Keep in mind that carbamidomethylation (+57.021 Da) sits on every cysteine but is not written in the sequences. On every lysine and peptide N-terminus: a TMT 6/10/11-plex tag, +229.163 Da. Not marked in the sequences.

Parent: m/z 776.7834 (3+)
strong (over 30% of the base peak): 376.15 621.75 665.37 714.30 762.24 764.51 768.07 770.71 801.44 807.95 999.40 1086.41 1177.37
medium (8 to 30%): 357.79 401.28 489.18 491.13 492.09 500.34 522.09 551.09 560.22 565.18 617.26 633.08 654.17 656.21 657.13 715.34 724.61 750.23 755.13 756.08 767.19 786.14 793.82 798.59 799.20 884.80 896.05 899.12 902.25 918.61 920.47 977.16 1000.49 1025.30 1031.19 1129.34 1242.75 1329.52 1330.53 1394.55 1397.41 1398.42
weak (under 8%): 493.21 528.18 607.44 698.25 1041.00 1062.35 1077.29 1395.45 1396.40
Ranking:
1. MERPSISVISPTSPGALK | 0.99
Chemical formula: C97[13C]8H180N24[15N]2O30S
Calculated monoisotopic mass: 2327.3288 Da
Share of listed intensity explained: 64%
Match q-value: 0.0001
From protein: Regulating synaptic membrane exocytosis protein 1 (Rims1, Q99NE5)
Organism: Mus musculus
Observed mass: 2327.328 Da
Residues the ladder does not order: M1-P4, I6-V8
Labelled peaks: 376.15 is y1; 489.18 is y2; 560.22 is y3; 617.26 is y4; 714.30 is y5; 357.79 is y5++; 801.44 is y6; 401.28 is y6++; 902.25 is y7; 999.40 is y8; 500.34 is y8++; 1086.41 is y9; 750.23 is y13++; 793.82 is y14++; 1129.34 is b8; 565.18 is b8++; 1242.75 is b9; 621.75 is b9++; 1329.52 is b10; 665.37 is b10++; 764.51 is b12++; 807.95 is b13++; 884.80 is b15++; 977.16 is b17++; 656.21 is b10-H2O++; 920.47 is b16++ or y16++; 770.71 is precursor-H2O+++; 715.34 is y5 isotope; 1000.49 is y8 isotope; 1330.53 is b10 isotope

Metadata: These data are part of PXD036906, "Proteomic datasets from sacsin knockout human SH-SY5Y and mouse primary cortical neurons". The sample was taken from Mus musculus. Cleaved with trypsin. MS2 fragmentation method: CID. Fragment masses are of low resolution, good to about 0.5 m/z.